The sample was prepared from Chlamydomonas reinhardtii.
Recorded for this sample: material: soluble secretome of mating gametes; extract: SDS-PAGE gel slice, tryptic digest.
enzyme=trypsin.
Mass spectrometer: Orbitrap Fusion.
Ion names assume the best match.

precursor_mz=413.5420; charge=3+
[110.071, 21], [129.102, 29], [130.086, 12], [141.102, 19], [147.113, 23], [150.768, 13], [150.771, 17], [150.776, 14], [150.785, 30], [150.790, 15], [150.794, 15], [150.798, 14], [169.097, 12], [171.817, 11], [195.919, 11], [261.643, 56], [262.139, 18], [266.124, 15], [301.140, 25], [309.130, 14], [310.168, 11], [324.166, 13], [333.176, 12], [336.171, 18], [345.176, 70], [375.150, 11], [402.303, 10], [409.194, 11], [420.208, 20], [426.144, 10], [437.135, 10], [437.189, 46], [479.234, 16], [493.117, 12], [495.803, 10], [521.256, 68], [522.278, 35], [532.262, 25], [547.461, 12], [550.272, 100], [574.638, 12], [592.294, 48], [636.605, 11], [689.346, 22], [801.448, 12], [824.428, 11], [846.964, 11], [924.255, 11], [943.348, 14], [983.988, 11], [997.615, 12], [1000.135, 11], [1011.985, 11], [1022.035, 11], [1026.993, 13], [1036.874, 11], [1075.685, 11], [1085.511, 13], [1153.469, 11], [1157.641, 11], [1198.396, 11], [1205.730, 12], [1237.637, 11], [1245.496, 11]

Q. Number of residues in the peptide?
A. Its length is 14 residues.

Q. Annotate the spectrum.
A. imm H (110.071), y1-H2O (129.102), y1-NH3 (130.086), int(PA-CO) (141.102), y1 (147.113), int(PA) (169.097), y2 (262.139), b3 (266.124), int(GHGG) (309.130), b8++ (324.166), y3 (333.176), y7-H2O++ (336.171), y7++ (345.176), int(TSAD) (375.150), a6 (409.194), y4 (420.208), b6 (437.189), y5 (521.256), a7 (522.278), b7-H2O (532.262), b7 (550.272), y6 (592.294), y7 (689.346)

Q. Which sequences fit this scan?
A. AGHGGGLPATSADK, probability 99%

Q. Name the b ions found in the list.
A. b3, b6, b7 and b8.

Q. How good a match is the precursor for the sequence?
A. Error -0.8 ppm vs. calculated m/z 413.5423.